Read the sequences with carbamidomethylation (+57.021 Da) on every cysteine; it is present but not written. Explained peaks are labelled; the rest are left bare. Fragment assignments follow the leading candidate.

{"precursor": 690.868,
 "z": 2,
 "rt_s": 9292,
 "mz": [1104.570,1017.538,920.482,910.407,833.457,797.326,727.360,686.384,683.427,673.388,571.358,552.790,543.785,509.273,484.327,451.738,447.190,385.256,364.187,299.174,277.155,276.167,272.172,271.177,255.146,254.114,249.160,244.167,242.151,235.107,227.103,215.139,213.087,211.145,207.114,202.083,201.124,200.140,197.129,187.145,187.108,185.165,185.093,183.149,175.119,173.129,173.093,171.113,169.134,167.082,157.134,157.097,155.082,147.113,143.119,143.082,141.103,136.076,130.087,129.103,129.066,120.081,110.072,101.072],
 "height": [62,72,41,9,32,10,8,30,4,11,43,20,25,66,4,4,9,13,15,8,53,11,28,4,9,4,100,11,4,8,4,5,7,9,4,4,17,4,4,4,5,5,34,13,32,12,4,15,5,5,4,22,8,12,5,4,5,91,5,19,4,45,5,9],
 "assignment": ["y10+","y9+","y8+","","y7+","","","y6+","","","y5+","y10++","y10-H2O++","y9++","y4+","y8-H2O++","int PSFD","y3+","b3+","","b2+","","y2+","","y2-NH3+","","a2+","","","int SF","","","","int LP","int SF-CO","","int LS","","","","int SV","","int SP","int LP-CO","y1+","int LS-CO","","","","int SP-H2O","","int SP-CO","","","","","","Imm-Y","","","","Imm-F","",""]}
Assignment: YLSPSFDSVLPR
Estimated confidence: firm, 99%
Cleavages seen: 10 of 11
Organism: Homo sapiens
Order not fixed by the main ion series: Y1-L2

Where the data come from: Derived from Homo sapiens. Recorded for this sample: method: Q Exactive, LC-MS/MS. The fragments were produced by HCD.